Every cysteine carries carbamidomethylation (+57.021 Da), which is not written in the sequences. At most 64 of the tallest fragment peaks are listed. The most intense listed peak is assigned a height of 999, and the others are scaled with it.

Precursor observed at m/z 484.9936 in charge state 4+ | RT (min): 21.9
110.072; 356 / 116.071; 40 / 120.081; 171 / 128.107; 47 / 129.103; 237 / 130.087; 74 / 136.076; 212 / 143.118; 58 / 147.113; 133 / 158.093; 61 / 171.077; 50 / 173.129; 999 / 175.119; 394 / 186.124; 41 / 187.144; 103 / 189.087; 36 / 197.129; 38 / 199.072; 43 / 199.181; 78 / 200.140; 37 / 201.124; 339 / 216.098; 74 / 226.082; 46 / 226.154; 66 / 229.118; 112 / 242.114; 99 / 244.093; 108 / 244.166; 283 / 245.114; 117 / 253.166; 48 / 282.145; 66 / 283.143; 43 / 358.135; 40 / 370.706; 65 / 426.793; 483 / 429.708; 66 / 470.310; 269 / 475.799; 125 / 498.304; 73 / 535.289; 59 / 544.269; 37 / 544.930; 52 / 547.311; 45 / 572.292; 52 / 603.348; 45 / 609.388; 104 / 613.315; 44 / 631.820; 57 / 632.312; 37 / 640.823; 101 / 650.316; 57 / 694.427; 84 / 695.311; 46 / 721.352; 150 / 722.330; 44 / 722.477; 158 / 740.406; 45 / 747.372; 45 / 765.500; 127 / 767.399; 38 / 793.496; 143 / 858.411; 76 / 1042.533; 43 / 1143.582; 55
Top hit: SLNENVHTALHADQYPK 0.99
Modified residues: none
Formula: C84H129N25O28
Calculated monoisotopic mass: 1935.9439 Da
Error: +0.7 ppm
Explained intensity: 50%
Cleavages seen: 11 of 16
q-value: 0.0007
Protein match: Histone demethylase JHD2 (JHD2, P47156)
Location: 192-208
Species: Saccharomyces cerevisiae
Observed mass: 1935.945 Da
Cleavage: one end was not made by the enzyme
Order not fixed by the main ion series: S1-L2, N3-E4, N5-V6, A9-L10, Q14-Y15
Interpreted peaks: {"110.072": "immonium H", "129.103": "y1-H2O", "130.087": "y1-NH3", "136.076": "immonium Y", "147.113": "y1", "173.129": "a2", "201.124": "b2", "216.098": "NE-CO internal", "226.082": "NE-H2O internal", "226.154": "y2-H2O", "244.093": "NE internal", "244.166": "y2", "358.135": "NEN internal", "429.708": "y7++", "535.289": "y4", "572.292": "y10++", "631.820": "y11-H2O++", "640.823": "y11++", "650.316": "y5", "721.352": "y6", "747.372": "y13++", "858.411": "y7", "1042.533": "y9", "1143.582": "y10"}

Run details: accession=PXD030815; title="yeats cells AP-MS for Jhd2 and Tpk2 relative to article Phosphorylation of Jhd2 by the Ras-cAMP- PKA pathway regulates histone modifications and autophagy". The biological source of the sample is Saccharomyces cerevisiae. Conditions of this sample: material: affinity-purified protein complexes from cell lysate; medium: YPD rich medium; time: grown to OD600 1.0; extract: anti-FLAG or IgG bead affinity purification, on-bead trypsin digest. Digestion enzyme: trypsin. Recorded with HCD fragmentation (instrument: Q Exactive HF).